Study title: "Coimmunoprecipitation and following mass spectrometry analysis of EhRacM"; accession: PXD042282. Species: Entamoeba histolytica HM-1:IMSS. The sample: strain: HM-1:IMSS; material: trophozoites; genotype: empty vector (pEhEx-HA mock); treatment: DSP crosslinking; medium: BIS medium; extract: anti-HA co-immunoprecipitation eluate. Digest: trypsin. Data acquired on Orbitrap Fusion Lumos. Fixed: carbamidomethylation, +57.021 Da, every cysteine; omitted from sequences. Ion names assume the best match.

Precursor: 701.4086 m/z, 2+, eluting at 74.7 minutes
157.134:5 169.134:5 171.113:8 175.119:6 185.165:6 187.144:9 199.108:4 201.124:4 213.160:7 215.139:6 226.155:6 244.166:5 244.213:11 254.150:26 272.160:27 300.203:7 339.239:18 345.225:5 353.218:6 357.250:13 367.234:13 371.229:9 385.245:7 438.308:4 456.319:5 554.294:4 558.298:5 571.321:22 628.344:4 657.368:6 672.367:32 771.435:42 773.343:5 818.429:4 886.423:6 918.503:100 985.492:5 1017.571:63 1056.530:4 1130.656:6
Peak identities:
175.119: y1
345.225: y3
571.321: y5
672.367: y6
771.435: y7
918.503: y8
1017.571: y9
1130.656: y10
171.113: b2
272.160: b3
385.245: b4
554.294: y5-NH3
254.150: b3-H2O
367.234: b4-H2O
244.166: a3
357.250: a4
185.165: internal-IV-CO
187.144: internal-TI-CO
199.108: internal-TP
201.124: internal-VT
213.160: internal-IV
215.139: internal-TI
371.229: internal-GTIV
Top candidate: LGTIVFVTPELGR
Probability: 99%
Modifications: none
Intensity explained: 80%
Cleavages seen: 9 of 12
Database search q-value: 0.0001
Protein's organism: Entamoeba histolytica
Precursor neutral mass: 1400.803 Da
Order not shown by the fragments: L1-G2, P9-E10, L11-G12